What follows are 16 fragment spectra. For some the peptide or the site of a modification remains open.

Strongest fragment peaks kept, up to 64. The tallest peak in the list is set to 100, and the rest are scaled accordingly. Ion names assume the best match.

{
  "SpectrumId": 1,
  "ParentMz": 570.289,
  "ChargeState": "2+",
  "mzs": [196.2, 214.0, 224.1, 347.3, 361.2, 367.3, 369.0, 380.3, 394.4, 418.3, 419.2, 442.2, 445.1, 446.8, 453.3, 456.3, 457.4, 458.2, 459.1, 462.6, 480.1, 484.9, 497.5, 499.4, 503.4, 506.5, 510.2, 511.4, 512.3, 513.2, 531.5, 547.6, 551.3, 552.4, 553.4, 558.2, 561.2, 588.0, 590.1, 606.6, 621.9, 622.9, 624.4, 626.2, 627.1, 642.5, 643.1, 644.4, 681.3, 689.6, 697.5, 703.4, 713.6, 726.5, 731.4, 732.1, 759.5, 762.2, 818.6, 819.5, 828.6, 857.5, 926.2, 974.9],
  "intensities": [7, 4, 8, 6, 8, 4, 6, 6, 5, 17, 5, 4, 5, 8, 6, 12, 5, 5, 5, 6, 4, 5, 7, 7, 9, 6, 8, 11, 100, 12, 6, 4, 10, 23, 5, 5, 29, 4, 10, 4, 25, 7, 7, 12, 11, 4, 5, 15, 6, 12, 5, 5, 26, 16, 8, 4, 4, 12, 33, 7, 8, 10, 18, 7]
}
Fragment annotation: y3 (361.2); y4 (418.3); y6 (644.4); y7 (731.4); y8 (818.6); b3-H3PO4 (224.1); b7-H3PO4 (624.4); b8-H3PO4 (681.3); precursor-H2O^2 (561.2); y4+i (419.2); y8+i (819.5)
Putative peptide: GS(+79.97)PSSLIGTLK [0.99]
Intensity explained: 21%
Order not fixed by the main ion series: G1-P3, T9-K11

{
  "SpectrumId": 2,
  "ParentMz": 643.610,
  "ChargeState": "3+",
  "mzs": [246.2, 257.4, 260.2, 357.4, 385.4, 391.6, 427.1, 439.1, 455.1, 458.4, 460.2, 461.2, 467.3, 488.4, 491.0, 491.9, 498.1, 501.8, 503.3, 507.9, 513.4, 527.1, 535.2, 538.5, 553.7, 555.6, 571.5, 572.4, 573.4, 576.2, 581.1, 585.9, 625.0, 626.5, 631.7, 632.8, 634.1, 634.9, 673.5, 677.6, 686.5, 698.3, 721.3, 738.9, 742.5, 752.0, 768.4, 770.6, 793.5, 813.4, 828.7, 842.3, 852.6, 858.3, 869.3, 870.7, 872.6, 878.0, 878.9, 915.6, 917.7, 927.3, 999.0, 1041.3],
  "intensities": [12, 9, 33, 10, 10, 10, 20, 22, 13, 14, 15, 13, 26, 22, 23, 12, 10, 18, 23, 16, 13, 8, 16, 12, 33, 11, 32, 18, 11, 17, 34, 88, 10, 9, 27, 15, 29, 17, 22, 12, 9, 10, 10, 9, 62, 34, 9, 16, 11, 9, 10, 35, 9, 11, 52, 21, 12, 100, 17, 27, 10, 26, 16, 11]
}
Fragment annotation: y2 (246.2); y4 (488.4); y6 (673.5); y8 (858.3); y9 (915.6); y9^2 (458.4); y10^2 (501.8); y12^2 (581.1); b6 (698.3); b9 (927.3); b10^2 (507.9); b12^2 (571.5); b15^2 (721.3); b17^2 (842.3); b18^2 (878.0); b17-H3PO4^2 (793.5)
Putative peptide: NM(+15.99)S(+79.97)PTAASASGANNAELAR [0.80]; or NM(+15.99)SPT(+79.97)AASASGANNAELAR [0.10]

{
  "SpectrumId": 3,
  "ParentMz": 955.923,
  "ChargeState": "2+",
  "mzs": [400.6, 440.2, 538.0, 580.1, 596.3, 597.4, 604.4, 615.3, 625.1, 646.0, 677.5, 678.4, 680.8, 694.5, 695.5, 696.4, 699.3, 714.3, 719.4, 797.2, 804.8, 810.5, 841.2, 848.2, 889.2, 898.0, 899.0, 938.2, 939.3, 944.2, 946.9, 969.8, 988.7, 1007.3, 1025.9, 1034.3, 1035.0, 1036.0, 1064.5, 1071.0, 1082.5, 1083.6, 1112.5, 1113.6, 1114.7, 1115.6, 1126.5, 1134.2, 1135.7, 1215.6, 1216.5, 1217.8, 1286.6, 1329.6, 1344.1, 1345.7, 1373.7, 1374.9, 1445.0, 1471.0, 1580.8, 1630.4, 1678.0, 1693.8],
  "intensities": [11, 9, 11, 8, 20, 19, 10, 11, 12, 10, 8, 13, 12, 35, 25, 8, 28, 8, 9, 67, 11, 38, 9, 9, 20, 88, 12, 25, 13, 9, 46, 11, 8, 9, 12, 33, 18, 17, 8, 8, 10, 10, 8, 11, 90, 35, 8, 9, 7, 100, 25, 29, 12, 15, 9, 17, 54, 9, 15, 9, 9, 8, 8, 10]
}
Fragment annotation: y5 (604.4); y11 (1114.7); y12 (1215.6); y13 (1286.6); y14 (1373.7); y15 (1445.0); b5 (538.0); b6 (625.1); b8 (797.2); b5-H3PO4 (440.2); b8-H3PO4 (699.3); b7-H2O or y14-H2O^2 (678.4); precursor-H2O^2 (946.9); y11+i (1115.6); y12+i (1216.5)
Putative peptide: (+42.01)-S(+79.97)DAAASATPAAAAEELQSK [0.98]
Intensity explained: 42%
Order not fixed by the main ion series: S1-A4, P9-E14, E15-K19

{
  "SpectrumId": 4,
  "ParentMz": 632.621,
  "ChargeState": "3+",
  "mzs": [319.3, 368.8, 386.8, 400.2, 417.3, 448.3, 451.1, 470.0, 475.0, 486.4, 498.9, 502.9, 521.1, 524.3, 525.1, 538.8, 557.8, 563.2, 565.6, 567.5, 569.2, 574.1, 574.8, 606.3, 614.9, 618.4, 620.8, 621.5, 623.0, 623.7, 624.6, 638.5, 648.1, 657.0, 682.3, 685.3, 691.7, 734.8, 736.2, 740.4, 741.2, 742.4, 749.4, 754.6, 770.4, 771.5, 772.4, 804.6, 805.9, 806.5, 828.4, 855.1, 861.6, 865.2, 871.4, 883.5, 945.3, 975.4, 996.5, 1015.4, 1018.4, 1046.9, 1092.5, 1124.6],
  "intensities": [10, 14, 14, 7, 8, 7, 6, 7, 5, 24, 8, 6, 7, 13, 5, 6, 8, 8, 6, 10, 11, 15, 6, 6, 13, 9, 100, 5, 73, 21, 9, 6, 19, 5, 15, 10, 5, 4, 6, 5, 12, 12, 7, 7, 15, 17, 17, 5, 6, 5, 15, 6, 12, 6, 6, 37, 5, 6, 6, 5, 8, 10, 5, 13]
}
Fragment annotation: y3 (417.3); y5 (685.3); y6 (772.4); y6^2 (386.8); b9 (770.4); b10 (883.5); b11^2 (498.9); b12 (1124.6); b13^2 (606.3); b14^2 (657.0); b15^2 (740.4); b17^2 (861.6); y3-NH3 (400.2); b7-H2O (524.3); b7-H2O+i (525.1)
Putative peptide: GPGGEGSEVLLQSTS(+79.97)NQR [0.70]; or GPGGEGSEVLLQST(+79.97)SNQR [0.25]

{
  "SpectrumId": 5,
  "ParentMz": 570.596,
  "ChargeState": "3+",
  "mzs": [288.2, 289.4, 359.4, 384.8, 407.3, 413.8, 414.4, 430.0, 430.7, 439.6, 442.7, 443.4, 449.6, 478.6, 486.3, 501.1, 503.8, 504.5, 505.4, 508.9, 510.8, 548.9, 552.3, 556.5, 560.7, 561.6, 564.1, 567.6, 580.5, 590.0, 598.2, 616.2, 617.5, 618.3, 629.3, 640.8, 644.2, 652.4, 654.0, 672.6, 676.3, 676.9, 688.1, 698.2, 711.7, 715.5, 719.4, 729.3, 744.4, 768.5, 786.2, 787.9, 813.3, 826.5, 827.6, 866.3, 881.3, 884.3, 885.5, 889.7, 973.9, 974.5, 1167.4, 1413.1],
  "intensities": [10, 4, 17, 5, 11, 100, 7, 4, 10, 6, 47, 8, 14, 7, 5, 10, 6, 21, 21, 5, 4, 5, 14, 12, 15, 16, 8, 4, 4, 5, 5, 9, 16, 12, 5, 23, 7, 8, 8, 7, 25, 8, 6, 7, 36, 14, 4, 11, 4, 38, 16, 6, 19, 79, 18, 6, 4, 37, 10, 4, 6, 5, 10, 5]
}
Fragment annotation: y2 (288.2); y3 (359.4); y8 (826.5); y8^2 (413.8); y9^2 (449.6); b8 (813.3); b8^2 (407.3); b9 (884.3); b9^2 (442.7); b12 (1167.4); b13^2 (640.8); b14^2 (676.3); b15^2 (711.7); b16^2 (768.5); b7-H3PO4 (644.2); b9-H2O (866.3); b11-H2O^2 (510.8); b16-H3PO4^2 (719.4); y8+i (827.6); b9+i (885.5)
Putative peptide: TS(+79.97)ETGGEAAPGELAALR [0.45]; or T(+79.97)SETGGEAAPGELAALR [0.25]; or TSET(+79.97)GGEAAPGELAALR [0.25]

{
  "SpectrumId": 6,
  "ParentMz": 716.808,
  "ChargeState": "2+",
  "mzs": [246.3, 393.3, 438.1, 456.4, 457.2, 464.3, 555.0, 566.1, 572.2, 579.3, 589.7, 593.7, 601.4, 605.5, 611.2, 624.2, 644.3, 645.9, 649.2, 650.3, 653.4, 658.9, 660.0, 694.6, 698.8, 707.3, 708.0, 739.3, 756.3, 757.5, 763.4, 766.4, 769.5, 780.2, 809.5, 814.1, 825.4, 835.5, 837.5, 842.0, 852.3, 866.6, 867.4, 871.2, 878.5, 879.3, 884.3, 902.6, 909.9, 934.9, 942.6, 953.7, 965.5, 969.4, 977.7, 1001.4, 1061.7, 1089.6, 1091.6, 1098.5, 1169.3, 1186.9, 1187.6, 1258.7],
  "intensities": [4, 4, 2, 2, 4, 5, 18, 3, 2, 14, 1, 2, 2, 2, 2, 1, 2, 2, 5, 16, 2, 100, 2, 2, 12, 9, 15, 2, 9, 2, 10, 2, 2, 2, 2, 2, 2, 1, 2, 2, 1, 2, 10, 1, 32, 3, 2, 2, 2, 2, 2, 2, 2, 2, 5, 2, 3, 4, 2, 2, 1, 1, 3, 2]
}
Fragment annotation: y2 (246.3); y3 (393.3); y4 (464.3); y5 (579.3); y6 (650.3); y7 (763.4); y8 (878.5); y9 (977.7); y10 (1091.6); b5 (555.0); b11 (1187.6); b5-H3PO4 (457.2); b6-H3PO4 (572.2); b7-NH3 (766.4); b8-H3PO4 (756.3); b8-NH3 (837.5); b10-H3PO4 (942.6); b11-H3PO4 (1089.6); precursor-H2O^2 (708.0); y8+i (879.3)
Putative peptide: SS(+79.97)SNVDLADAFAR [0.65]; or S(+79.97)SSNVDLADAFAR [0.25]; or SSS(+79.97)NVDLADAFAR [0.05]

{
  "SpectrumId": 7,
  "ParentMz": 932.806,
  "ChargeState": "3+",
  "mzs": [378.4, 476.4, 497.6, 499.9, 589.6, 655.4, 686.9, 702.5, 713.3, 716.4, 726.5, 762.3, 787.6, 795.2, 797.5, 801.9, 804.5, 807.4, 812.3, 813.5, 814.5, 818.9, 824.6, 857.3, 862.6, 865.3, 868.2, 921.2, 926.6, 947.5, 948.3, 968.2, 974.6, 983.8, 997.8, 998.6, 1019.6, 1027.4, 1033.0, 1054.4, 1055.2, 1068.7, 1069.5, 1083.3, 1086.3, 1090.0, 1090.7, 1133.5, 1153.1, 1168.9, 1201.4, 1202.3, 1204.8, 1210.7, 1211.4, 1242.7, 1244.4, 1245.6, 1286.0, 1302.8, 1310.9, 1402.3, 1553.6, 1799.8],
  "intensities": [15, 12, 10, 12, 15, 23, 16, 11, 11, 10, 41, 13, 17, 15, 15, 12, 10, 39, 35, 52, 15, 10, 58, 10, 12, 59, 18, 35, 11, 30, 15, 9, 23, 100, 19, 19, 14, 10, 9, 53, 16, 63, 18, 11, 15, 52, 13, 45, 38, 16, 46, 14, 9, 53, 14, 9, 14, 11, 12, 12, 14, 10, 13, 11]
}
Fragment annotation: y4 (476.4); y5 (589.6); y6 (726.5); y7 (813.5); y8 (926.6); y9 (997.8); y10 (1068.7); y12^2 (655.4); y13^2 (713.3); y15^2 (812.3); y21^2 (1054.4); y22^2 (1090.0); y23^2 (1133.5); y25^3 (807.4); b3 (378.4); b15^2 (686.9); b18^2 (865.3); b19 (1799.8); y25-H2O^2 (1201.4); b25-H3PO4^2 (1168.9); b27-H2O^2 (1302.8); y18^2 or b12-H3PO4 (947.5); y7+i (814.5); y10+i (1069.5)
Putative peptide: LPS(+79.97)PGSAAAAAAQQADQLAALSHLLSTR [0.85]; or LPSPGS(+79.97)AAAAAAQQADQLAALSHLLSTR [0.10]
Intensity explained: 49%
Order not fixed by the main ion series: L1-S3, P4-G5, A8-Q13, Q14-A15, Q17-L18, L25-R28

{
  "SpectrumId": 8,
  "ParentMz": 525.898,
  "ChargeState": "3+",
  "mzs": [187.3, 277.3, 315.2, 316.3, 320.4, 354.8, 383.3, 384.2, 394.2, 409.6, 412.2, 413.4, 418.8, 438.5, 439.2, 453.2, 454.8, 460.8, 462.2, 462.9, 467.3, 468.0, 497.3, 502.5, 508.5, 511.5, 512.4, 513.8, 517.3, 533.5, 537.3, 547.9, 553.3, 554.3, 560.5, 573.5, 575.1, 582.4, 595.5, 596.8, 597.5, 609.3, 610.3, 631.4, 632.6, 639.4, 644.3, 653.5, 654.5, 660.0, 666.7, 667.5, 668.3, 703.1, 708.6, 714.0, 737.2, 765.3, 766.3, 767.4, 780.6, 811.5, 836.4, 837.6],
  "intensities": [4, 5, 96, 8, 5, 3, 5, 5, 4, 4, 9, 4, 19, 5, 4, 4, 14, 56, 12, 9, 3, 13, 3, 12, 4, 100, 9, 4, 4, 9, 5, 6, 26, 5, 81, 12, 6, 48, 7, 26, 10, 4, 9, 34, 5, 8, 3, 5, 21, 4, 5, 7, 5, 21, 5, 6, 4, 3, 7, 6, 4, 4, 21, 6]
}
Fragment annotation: y3 (315.2); y8^2 (462.2); y9^2 (511.5); y11^2 (596.8); y12^2 (654.5); b8^2 (454.8); b11^2 (631.4); y4-H2O (412.2); y11-H3PO4^2 (547.9); b11-H3PO4^2 (582.4)
Putative peptide: T(+79.97)SDGLVRVS(+79.97)ADPAK [0.55]; or TS(+79.97)DGLVRVS(+79.97)ADPAK [0.40]

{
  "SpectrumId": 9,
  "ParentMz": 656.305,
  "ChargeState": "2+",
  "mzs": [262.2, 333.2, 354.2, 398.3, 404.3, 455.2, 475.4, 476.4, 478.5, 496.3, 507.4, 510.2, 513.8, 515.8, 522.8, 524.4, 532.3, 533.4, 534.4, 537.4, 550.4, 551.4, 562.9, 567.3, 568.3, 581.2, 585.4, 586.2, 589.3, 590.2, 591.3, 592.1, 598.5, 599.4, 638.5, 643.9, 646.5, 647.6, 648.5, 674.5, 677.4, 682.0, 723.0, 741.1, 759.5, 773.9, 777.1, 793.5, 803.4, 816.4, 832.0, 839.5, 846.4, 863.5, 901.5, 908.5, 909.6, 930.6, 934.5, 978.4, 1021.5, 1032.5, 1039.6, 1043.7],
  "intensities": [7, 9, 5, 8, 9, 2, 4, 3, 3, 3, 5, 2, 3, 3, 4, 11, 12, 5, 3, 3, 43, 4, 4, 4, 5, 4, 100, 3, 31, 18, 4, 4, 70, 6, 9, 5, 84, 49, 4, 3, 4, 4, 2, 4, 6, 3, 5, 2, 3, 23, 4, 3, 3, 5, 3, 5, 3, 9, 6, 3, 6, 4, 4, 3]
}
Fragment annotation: y2 (262.2); y3 (333.2); y4 (404.3); y5 (475.4); y6 (532.3); y7 (589.3); y8 (646.5); y9 (759.5); y10 (816.4); y11 (930.6); y12 (1043.7); b4 (496.3); b10 (908.5); b4-H3PO4 (398.3); b6-H3PO4 (568.3); b12-H2O (1032.5); b13-H3PO4 (1039.6); a3 (354.2); y6+i (533.4); b10+i (909.6)
Putative peptide: TS(+79.97)LNGLGGGAAASR [0.65]; or T(+79.97)SLNGLGGGAAASR [0.35]

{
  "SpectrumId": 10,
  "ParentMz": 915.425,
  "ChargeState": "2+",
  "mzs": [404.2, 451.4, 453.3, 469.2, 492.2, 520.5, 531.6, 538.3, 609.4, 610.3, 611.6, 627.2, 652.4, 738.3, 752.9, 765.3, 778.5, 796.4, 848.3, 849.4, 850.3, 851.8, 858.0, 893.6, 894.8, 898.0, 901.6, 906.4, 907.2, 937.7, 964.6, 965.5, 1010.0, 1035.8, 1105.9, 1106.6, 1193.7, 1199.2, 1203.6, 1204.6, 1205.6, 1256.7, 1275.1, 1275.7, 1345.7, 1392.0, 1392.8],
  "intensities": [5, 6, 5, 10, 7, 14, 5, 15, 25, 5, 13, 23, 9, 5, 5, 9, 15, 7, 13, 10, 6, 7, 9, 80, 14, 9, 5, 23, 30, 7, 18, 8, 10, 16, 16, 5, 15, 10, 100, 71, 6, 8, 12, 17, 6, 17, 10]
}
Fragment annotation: y6 (652.4); y9 (893.6); y10 (964.6); y12 (1106.6); y13 (1203.6); y15 (1345.7); b8 (627.2); y8-H3PO4 (738.3); y13-H3PO4 (1105.9); y14-H2O (1256.7); b7-H2O (538.3); b8-H2O (609.4); precursor-H2O^2 (906.4); b8-H2O+i (610.3); y9+i (894.8); y10+i (965.5); y13+i (1204.6)
Putative peptide: SAPAGTAAPAAAGPSGSS(+79.97)PPK [0.70]; or SAPAGTAAPAAAGPSGS(+79.97)SPPK [0.15]

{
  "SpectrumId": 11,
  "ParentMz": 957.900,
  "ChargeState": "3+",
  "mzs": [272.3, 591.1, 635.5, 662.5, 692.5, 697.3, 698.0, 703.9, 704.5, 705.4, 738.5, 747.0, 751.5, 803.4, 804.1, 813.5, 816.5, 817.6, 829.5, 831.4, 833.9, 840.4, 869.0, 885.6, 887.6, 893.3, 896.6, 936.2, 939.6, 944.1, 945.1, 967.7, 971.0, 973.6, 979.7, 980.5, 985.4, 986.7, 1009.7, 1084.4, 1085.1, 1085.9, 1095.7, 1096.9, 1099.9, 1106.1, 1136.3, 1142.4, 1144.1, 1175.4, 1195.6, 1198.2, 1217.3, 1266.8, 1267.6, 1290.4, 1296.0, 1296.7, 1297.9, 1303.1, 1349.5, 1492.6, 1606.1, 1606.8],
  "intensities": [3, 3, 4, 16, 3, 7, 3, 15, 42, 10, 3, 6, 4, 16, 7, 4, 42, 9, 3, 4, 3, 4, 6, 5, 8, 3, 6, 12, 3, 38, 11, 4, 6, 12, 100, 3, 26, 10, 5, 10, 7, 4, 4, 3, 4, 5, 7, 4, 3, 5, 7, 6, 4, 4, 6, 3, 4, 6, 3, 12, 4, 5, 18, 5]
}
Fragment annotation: y2 (272.3); y6 (704.5); y9 (985.4); y12 (1266.8); b7 (662.5); b10 (973.6); b13 (1296.7); b15^2 (747.0); b16 (1606.1); b16^2 (803.4); b19^2 (944.1); b20^2 (979.7); b22^2 (1084.4); b25^2 (1217.3); b27^2 (1349.5); y8-H3PO4 (816.5); b18^2 or y9-H3PO4 (887.6); y6+i (705.4)
Putative peptide: LPPVAALPTLPILPVLPALAPLPPAS(+79.97)PR [0.90]
Intensity explained: 60%
Order not fixed by the main ion series: L1-L7, P8-L10, P11-L13, P14-V15, P17-L19, P21-L22, P23-A25

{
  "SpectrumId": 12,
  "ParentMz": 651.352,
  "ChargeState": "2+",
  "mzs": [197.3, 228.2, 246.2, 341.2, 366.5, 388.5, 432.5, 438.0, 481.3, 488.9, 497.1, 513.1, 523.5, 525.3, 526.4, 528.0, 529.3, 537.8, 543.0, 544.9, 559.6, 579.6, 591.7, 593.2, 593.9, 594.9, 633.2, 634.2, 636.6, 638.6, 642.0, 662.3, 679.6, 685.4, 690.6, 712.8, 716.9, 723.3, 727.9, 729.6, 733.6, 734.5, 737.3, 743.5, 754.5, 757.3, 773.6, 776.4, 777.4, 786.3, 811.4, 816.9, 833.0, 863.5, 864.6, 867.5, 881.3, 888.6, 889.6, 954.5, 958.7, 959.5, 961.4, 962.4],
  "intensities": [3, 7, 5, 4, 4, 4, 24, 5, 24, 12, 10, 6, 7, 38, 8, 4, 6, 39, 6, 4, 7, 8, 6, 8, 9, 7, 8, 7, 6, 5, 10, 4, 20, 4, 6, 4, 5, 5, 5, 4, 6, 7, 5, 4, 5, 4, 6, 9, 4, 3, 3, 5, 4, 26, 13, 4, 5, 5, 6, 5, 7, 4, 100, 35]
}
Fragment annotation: y2 (246.2); y8 (961.4); y8^2 (481.3); y9^2 (537.8); b4 (341.2); b7 (679.6); b8 (776.4); b9 (889.6); y5-H3PO4 (525.3); y6-NH3 (734.5); y8-H3PO4 (863.5); y8-H3PO4^2 (432.5); y9-H3PO4^2 (488.9); b10-H3PO4 (958.7); b8+i (777.4); b10-H3PO4+i (959.5); y8+i (962.4)
Putative peptide: AGVLPLQPLS(+79.97)AR [0.99]
Intensity explained: 58%
Order not fixed by the main ion series: A1-V3, P5-Q7, A11-R12

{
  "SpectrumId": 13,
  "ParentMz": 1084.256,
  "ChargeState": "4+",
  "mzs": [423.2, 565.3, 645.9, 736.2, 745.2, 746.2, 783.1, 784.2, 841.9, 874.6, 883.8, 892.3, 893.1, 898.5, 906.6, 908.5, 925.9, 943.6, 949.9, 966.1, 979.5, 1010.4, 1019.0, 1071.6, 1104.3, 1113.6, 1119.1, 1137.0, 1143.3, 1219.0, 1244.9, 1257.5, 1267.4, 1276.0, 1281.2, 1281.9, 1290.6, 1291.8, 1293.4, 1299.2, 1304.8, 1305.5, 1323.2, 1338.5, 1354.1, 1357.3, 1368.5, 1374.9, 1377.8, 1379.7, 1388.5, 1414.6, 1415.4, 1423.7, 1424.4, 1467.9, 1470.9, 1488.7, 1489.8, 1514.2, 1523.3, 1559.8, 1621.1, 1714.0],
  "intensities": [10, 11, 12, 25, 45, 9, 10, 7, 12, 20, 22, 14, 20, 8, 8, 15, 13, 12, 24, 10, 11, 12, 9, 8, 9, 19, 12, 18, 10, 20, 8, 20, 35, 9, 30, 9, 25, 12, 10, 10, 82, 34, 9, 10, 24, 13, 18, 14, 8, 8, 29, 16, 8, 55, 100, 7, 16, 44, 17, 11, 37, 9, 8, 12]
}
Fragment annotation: y3 (423.2); y5 (565.3); y8 (908.5); y9 (979.5); y12 (1290.6); y12^2 (645.9); y14 (1488.7); y14^2 (745.2); y15 (1559.8); y24^2 (1276.0); b7 (898.5); b11 (1267.4); b15^2 (841.9); b23^2 (1281.2); b24^2 (1338.5); b25^2 (1388.5); b26^2 (1423.7); b32^2 (1714.0); y28-H2O^2 (1467.9); b26-H3PO4^2 (1374.9); b26-H2O^2 (1414.6); a9 (1071.6); b16^2 or b17-H3PO4^2 (892.3); y14+i (1489.8)
Putative peptide: RSM(+15.99)S(+79.97)LQVSNPADQATTPEPEPEVDVAPTPTIAEVDAAFEK [0.25]; or RS(+79.97)M(+15.99)SLQVSNPADQATTPEPEPEVDVAPTPTIAEVDAAFEK [0.25]; or RSM(+15.99)SLQVS(+79.97)NPADQATTPEPEPEVDVAPTPTIAEVDAAFEK [0.20]; or RSM(+15.99)SLQVSNPADQATT(+79.97)PEPEPEVDVAPTPTIAEVDAAFEK [0.15]

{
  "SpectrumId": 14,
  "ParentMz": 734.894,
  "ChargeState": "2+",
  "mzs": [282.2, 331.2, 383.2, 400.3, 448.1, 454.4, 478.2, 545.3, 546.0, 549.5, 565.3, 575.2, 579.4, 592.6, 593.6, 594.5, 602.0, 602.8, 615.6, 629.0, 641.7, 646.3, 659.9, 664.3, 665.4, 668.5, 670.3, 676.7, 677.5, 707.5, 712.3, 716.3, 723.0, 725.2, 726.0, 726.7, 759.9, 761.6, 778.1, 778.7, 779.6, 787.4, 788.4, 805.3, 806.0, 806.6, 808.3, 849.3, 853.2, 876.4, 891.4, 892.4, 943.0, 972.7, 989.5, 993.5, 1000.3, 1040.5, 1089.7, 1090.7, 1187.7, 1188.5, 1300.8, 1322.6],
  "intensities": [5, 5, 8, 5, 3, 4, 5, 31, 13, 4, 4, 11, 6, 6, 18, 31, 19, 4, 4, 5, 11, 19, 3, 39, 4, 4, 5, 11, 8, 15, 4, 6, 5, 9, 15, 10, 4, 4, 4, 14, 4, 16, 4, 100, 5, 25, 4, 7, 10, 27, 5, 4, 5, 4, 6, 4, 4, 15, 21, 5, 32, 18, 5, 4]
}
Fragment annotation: y3 (331.2); y7 (805.3); y8 (876.4); y9 (989.5); y10^2 (546.0); y11 (1187.7); y11^2 (594.5); y12 (1300.8); b3 (282.2); b7 (664.3); b8 (761.6); b13 (1322.6); y4-H3PO4 (400.3); y7-H3PO4 (707.5); y7-H2O (787.4); y8-H3PO4 (778.7); y9-H3PO4 (891.4); y11-H3PO4 (1089.7); y11-H3PO4^2 (545.3); y12-H3PO4^2 (602.0); b6-H2O (575.2); b7-H2O (646.3); b11-H3PO4 (1040.5); a6 (565.3); precursor-H2O^2 (726.0); precursor-NH3^2 (726.7); b7+i (665.4); y8-H3PO4+i (779.6); y9-H3PO4+i (892.4); y11+i (1188.5)
Putative peptide: APLPTLAPPLS(+79.97)PSK [0.98]
Intensity explained: 70%
Order not fixed by the main ion series: A1-P2, P9-S11, P12-S13

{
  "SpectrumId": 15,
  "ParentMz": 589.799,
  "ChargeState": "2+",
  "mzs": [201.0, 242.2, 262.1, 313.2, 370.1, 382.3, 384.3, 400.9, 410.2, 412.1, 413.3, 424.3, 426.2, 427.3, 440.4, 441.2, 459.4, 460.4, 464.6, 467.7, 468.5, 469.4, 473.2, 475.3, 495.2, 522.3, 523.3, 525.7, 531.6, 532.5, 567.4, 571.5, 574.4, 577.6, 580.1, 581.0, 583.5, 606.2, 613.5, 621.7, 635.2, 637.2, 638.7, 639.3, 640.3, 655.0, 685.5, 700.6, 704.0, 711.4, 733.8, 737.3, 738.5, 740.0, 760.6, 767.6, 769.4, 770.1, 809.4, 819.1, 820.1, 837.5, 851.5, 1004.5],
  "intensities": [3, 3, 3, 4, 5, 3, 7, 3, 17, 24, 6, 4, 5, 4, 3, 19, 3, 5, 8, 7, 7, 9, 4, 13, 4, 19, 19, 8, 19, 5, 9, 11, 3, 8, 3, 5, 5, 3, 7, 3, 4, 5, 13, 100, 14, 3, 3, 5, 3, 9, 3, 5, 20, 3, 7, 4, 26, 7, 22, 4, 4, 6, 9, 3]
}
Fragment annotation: y5 (639.3); y6 (738.5); y7 (809.4); y8^2 (469.4); y9^2 (525.7); b3 (242.2); b4 (370.1); b5 (441.2); b7 (637.2); b9 (837.5); b10 (1004.5); y7-H3PO4 (711.4); b5-NH3 (424.3); b6-H2O (522.3)
Putative peptide: AGLQAVPSLS(+79.97)R [0.55]; or AGLQAVPS(+79.97)LSR [0.40]

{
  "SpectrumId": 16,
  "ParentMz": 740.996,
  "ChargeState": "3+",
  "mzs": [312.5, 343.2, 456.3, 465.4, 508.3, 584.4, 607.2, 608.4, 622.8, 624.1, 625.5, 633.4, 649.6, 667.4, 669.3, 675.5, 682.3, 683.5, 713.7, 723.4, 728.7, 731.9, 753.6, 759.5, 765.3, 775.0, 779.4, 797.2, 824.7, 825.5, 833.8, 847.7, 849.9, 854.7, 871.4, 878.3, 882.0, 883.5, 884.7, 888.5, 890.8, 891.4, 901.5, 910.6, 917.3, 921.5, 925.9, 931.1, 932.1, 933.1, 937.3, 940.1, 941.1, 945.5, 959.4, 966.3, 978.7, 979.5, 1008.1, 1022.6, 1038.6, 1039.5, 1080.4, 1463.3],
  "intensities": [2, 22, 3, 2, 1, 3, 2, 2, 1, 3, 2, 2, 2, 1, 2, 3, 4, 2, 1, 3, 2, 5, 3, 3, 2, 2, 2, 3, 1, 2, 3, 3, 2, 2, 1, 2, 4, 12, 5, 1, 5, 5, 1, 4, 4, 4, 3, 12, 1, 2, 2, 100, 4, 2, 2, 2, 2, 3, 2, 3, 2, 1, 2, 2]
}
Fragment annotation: y3 (343.2); y4 (456.3); y7 (759.5); b13^2 (675.5); b14^2 (731.9); b16^2 (833.8); b17^2 (883.5); b18^2 (940.1); b18-H3PO4^2 (890.8); b18-H2O^2 (931.1); b19-H2O^2 (979.5)
Putative peptide: T(+79.97)NTQTS(+79.97)NTGGGLGLGM(+15.99)VLPAR [0.15]; or T(+79.97)NT(+79.97)QTSNTGGGLGLGM(+15.99)VLPAR [0.15]; or T(+79.97)NTQT(+79.97)SNTGGGLGLGM(+15.99)VLPAR [0.15]; or TNT(+79.97)QTS(+79.97)NTGGGLGLGM(+15.99)VLPAR [0.15]

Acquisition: The study asks which phosphorylation events depend on the kinase TAR1 in Chlamydomonas reinhardtii under photoautotrophic nitrogen-deficient conditions with air containing 5% CO2. Wild type, the tar1-1 mutant and a third line (C1, probably a complemented line) were sampled at 0, 0.5 and 6 h, with four replicates each, for phosphoproteomics. Phosphopeptide-enriched digests of Chlamydomonas cells analysed by LC-MS/MS on an LTQ Orbitrap. The digest was prepared with trypsin. Mass spectrometer used: LTQ Orbitrap. The fragment scans are low resolution (about ±0.5 m/z).